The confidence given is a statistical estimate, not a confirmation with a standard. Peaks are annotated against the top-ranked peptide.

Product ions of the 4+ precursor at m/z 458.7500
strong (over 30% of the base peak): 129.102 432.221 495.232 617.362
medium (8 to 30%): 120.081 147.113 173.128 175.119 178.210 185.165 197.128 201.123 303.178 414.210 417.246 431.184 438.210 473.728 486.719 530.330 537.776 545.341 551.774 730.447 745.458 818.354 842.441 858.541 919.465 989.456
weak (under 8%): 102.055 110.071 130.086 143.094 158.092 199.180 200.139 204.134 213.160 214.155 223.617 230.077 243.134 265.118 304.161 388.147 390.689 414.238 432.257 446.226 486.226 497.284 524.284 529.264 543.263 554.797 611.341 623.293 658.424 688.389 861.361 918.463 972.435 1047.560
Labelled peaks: no assignments
Likeliest peptide: not identified
Measured neutral mass: 1830.971 Da

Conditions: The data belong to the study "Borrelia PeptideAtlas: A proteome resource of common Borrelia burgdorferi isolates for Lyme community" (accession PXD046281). The sample was sourced from Borreliella burgdorferi. The sample: run type: fraction series; strain: B31-5A4; extract: total proteome, high pH reversed-phase fractionation; fraction: fraction 8.